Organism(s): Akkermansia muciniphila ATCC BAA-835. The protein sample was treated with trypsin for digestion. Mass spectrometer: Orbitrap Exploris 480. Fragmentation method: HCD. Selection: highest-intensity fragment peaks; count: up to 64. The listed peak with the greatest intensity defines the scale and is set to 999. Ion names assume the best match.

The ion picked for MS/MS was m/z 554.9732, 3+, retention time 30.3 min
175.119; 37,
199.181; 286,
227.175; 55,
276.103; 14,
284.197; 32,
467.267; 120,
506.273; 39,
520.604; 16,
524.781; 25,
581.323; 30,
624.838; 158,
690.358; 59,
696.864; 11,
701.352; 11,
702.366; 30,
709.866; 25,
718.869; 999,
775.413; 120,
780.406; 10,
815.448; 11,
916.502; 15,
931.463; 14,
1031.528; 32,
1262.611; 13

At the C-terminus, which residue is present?
R, that is, arginine.

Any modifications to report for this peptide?
Negative.

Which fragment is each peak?
718.869 (y13²⁺) | 199.181 (a2) | 624.838 (y11²⁺) | 467.267 (y8²⁺) | 775.413 (y14²⁺) | 690.358 (y12²⁺) | 227.175 (b2) | 506.273 (y4) | 175.119 (y1) | 284.197 (b3) | 1031.528 (y9-NH3) | 702.366 (y6-NH3) | 581.323 (y10²⁺) | 524.781 (y9²⁺) | 709.866 (y13-H2O²⁺) | 916.502 (y8-NH3) | 276.103 (GMS internal) | 815.448 (y7-NH3)

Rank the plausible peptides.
{"LIGMSIDTLGRPAYR": "high, 99%"}

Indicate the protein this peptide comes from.
Glycine dehydrogenase (decarboxylating) (gcvP, B2UNH4), residues 295 to 309.

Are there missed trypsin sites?
Missed sites: 0.

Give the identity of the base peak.
The ion observed at m/z 718.869 is y13²⁺. It represents the last 13 residues (GMSIDTLGRPAYR), charge 2+.